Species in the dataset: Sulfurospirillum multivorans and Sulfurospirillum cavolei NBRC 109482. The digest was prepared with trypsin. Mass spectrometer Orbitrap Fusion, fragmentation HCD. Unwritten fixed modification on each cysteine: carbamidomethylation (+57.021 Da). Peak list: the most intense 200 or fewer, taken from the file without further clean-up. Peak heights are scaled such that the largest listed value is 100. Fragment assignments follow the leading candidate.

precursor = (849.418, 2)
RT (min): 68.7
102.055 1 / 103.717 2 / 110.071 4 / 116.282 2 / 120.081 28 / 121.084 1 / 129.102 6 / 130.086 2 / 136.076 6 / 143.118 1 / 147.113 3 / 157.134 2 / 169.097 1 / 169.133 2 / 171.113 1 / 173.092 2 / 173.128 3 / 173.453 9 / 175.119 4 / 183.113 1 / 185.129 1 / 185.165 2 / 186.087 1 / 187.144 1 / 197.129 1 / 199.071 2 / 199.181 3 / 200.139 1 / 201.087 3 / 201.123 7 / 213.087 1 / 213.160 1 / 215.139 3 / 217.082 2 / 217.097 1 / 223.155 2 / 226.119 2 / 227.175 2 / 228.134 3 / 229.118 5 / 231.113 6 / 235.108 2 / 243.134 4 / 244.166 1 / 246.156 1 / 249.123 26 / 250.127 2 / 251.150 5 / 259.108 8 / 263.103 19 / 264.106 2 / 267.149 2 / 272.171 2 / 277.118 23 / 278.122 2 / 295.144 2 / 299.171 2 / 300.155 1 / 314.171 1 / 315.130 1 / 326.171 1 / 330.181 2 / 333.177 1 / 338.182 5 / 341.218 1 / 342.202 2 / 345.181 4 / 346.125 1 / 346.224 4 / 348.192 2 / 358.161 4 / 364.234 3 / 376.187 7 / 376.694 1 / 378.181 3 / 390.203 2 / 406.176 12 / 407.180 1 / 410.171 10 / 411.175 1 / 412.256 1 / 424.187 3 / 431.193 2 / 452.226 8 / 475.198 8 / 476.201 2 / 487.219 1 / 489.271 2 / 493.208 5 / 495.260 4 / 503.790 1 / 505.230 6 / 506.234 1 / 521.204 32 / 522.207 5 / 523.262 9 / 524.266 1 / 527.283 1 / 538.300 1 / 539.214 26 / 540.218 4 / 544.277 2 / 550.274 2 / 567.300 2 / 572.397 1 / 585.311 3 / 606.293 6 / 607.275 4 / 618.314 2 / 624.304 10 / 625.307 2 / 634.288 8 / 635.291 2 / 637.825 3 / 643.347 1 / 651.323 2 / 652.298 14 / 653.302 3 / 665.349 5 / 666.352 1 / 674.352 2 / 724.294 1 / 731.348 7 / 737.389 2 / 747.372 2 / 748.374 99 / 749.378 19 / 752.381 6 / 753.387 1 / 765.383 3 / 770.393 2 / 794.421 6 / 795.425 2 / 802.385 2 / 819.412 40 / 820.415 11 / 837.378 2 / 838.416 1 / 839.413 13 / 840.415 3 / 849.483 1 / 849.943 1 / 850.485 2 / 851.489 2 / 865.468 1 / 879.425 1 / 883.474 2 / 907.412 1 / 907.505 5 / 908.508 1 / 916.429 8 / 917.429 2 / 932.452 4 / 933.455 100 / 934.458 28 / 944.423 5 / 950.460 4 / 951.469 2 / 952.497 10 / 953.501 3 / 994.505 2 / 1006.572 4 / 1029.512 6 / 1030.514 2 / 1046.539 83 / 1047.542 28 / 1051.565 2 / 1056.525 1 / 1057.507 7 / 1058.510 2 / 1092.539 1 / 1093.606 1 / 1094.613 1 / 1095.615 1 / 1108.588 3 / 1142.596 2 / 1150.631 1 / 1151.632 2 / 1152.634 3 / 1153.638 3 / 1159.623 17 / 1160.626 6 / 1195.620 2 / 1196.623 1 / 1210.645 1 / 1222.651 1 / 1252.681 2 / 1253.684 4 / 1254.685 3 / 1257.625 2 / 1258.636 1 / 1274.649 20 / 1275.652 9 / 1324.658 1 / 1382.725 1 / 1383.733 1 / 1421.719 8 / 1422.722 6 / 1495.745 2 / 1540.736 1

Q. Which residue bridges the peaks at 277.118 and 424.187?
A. The spacing of 147.069 matches phenylalanine (F), whose residue mass is 147.068.

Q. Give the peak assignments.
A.
y2: 338.182
y3: 452.226
y4: 523.262
y5: 651.323
y6: 748.374
y7: 819.412
y8: 933.455
y9: 1046.539
y10: 1159.623
y11: 1274.649
y11(2+): 637.825
y12: 1421.719
b2: 277.118
b3: 424.187
b4: 539.214
b5: 652.298
b6: 765.383
b7: 879.425
b8: 950.460
y6-17: 731.348
y7-17: 802.385
y8-17: 916.429
y10-17: 1142.596
y11-17: 1257.625
b2-18: 259.108
b3-18: 406.176
b4-18: 521.204
b5-18: 634.288
b6-18: 747.372
b8-18: 932.452
b9-18: 1029.512
a1: 102.055
a2: 249.123
a5: 624.304
a6: 737.389
internal AP: 169.097
internal NA: 186.087
internal II-28: 199.181
internal IN-28: 200.139
internal DI-28: 201.123
internal PQ: 226.119
internal II: 227.175
internal IN: 228.134
internal DI: 229.118
internal FD-28: 235.108
internal FD: 263.103
internal FF-28: 267.149
internal FF: 295.144
internal INA: 299.171
internal IIN: 341.218
internal DII: 342.202
internal FDI: 376.187
internal FFD: 410.171
internal IINA: 412.256
internal FDII: 489.271
internal PQANR: 567.300
immonium F: 120.081
immonium Y: 136.076
immonium F 13C: 121.084
a2 13C: 250.127
internal FD 13C: 264.106
b2 13C: 278.122
b3-18 13C: 407.180
internal FFD 13C: 411.175
b4-18 13C: 522.207
y4 13C: 524.266
b4 13C: 540.218
a5 13C: 625.307
b5-18 13C: 635.291
b5 13C: 653.302
y6 13C: 749.378
y7 13C: 820.415
y8-17 13C: 917.429
y8 13C: 934.458
b8 13C: 951.469
b9-18 13C: 1030.514
y9 13C: 1047.542
y10 13C: 1160.626
y11-17 13C: 1258.636
y11 13C: 1275.652
y12 13C: 1422.722

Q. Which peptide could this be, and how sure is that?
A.
#1 EFFDIINAPQANRY (very strong)

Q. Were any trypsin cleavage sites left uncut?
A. Cleavage was missed after R13, for a total of 1.